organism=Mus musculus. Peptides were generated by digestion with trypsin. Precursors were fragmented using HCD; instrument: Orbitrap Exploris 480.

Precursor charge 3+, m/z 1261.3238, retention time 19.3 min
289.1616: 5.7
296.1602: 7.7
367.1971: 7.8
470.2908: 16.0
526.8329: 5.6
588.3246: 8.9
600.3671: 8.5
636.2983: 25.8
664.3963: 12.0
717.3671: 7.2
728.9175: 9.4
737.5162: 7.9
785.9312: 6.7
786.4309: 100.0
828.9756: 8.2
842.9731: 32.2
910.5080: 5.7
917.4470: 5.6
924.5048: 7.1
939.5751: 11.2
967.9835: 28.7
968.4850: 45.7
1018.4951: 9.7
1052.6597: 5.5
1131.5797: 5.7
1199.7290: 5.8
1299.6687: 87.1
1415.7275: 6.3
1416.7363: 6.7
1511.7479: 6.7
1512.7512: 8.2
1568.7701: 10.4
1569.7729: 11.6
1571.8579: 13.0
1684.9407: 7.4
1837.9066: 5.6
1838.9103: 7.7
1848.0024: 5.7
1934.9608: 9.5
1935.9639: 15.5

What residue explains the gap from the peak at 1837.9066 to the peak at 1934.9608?
The interval measures 97.0542 and matches proline (P), residue mass 97.0528.

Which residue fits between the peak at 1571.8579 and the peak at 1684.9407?
A difference of 113.0828 is observed; it matches leucine or isoleucine (L/I), residue mass 113.0841.

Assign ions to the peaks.
289.1616 -> y3, 296.1602 -> internal-PPT, 367.1971 -> internal-PPTA, 470.2908 -> b3^2, 526.8329 -> b4^2, 588.3246 -> y5, 600.3671 -> b5^2, 664.3963 -> b6^2, 717.3671 -> y6, 728.9175 -> b7^2, 737.5162 -> b1, 786.4309 -> b8^2, 842.9731 -> b9^2, 917.4470 -> y8, 924.5048 -> b10^2, 939.5751 -> b3, 967.9835 -> y19^2, 968.4850 -> y19^2+i, 1018.4951 -> y9, 1052.6597 -> b4, 1131.5797 -> y10, 1199.7290 -> b5, 1299.6687 -> y12, 1511.7479 -> y14, 1512.7512 -> y14+i, 1568.7701 -> y15, 1569.7729 -> y15+i, 1571.8579 -> b8, 1684.9407 -> b9, 1837.9066 -> y18, 1838.9103 -> y18+i, 1848.0024 -> b10, 1934.9608 -> y19, 1935.9639 -> y19+i

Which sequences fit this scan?
[TMTpro]-K[TMTpro]SDLFQEDLYPPTAGPDPALTAEEWLGGR 0.99